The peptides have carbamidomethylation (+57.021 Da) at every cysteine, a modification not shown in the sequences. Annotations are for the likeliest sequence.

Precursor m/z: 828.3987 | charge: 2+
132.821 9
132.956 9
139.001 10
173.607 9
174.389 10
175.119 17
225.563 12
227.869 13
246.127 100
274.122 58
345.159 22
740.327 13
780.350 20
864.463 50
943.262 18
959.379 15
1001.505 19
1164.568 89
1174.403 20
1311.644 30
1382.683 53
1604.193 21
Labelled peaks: 175.119 = y1+ | 864.463 = y8+ | 1164.568 = y11+ | 1311.644 = y12+ | 1382.683 = y13+ | 274.122 = b2+ | 345.159 = b3+ | 246.127 = a2+
Top hit: CIAFGNEGEYVAAVR [90%]
Mods: only the fixed ones
Intensity explained: 68%
Cleavages seen: 5 of 14
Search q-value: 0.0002
Organism: Mus musculus
Neutral mass: 1654.783 Da
Order not fixed by the main ion series: C1-I2, G5-E7, G8-V14

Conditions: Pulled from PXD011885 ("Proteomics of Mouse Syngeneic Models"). organism=Mus musculus. Recorded for this sample: strain: 4T1; tumor type: breast cancer; extract: membrane-enriched fraction. Protease for the digest: trypsin. The peptide ions were fragmented by HCD; the mass spectrometer was Q Exactive.